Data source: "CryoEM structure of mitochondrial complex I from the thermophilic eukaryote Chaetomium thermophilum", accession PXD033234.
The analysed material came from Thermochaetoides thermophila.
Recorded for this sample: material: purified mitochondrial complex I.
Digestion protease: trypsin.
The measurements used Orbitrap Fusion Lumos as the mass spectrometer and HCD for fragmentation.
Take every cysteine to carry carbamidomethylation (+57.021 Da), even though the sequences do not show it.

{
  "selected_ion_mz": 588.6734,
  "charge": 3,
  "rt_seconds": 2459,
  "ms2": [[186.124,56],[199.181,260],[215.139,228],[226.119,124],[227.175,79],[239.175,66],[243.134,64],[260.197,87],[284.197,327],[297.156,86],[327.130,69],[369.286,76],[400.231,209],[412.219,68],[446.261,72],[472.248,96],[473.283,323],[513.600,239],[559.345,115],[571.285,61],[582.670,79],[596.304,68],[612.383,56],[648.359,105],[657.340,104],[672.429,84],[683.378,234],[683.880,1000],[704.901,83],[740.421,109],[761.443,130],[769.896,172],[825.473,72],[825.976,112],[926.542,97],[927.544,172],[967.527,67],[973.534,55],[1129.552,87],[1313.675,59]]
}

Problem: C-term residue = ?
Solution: Lysine, written K.

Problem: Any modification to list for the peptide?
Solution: No modification to report.

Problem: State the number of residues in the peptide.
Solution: 15 residues long.

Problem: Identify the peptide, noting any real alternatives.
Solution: {"EILLKGHDWIIGEIK": "99%"}

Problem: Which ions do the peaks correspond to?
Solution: 215.139 is a2, 243.134 is b2, 260.197 is y2, 446.261 is y4, 559.345 is y5, 582.670 is precursor-H2O^3+, 648.359 is y11^2+, 672.429 is y6, 704.901 is y12^2+, 761.443 is y13^2+, 973.534 is y8
Likely interfering peptide: IGLIPGDGIGKEVIPAGR, 3+, precursor 588.01. Ions: 284.197 is b3, 400.231 is y4, 612.383 is y6, 926.542 is y9